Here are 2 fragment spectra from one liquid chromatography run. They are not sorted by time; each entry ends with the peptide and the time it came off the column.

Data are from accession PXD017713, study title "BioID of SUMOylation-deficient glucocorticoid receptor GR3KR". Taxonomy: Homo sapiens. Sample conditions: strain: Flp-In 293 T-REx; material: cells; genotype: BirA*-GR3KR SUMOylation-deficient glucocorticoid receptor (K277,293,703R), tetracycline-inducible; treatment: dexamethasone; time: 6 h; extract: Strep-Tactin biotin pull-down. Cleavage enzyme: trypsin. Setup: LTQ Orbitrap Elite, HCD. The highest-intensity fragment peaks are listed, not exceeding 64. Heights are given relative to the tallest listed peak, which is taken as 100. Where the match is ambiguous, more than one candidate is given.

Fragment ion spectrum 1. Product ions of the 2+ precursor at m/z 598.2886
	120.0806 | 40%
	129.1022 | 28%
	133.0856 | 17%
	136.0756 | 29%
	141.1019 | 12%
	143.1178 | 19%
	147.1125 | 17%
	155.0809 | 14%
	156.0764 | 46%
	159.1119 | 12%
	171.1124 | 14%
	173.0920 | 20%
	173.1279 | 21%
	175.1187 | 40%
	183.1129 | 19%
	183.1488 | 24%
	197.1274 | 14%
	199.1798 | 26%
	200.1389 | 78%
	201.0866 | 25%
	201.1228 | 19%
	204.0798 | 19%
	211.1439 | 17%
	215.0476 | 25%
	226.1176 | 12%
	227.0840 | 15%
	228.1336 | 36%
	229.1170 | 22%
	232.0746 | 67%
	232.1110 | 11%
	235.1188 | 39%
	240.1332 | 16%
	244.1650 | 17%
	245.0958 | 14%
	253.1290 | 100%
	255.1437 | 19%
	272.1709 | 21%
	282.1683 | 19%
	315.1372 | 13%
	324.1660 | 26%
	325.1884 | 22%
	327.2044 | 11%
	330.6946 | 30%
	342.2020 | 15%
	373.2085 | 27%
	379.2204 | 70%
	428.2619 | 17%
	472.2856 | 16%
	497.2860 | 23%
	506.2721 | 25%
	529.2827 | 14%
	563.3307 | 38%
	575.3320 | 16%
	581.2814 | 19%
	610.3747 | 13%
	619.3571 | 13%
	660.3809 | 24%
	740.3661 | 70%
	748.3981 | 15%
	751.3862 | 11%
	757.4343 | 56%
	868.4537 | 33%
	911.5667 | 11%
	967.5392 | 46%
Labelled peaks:
156.0764	y1
253.1290	y2
324.1660	y3
581.2814	y5
751.3862	y7
232.0746	b2
235.1188	y2-18
204.0798	a2
Ranked matches:
#1 AC[Carbamidomethyl]VNGIAWAPH (99%)
RT: 29.9 min

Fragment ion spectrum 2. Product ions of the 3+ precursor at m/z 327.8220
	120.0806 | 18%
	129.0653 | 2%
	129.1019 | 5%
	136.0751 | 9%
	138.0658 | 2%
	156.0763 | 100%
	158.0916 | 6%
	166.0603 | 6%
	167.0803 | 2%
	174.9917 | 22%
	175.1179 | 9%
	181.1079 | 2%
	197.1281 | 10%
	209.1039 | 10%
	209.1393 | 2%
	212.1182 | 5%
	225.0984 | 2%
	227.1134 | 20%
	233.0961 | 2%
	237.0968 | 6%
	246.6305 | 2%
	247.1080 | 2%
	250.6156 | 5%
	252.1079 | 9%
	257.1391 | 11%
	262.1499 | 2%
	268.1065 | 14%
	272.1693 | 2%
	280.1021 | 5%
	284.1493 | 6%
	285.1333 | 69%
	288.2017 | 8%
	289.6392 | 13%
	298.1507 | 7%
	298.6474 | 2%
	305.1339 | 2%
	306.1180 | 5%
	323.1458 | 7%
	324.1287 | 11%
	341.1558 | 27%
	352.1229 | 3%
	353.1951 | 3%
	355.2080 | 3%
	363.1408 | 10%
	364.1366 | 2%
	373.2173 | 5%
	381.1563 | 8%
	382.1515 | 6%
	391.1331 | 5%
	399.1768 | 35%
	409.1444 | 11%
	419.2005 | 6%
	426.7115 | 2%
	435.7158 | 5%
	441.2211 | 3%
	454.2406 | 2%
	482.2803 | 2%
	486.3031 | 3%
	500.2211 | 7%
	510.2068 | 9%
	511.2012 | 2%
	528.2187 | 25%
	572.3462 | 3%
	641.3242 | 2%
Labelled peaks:
156.0763	y1
227.1134	y2
341.1558	y3
454.2406	y4
285.1333	b2
399.1768	b3
528.2187	b4
138.0658	y1-18
209.1039	y2-18
323.1458	y3-18
324.1287	y3-17
382.1515	b3-17
510.2068	b4-18
257.1391	a2
500.2211	a4
252.1079	internal HN
120.0806	F immonium
Ranked matches:
#1 FHNELNAH (99%)
RT: 13.8 min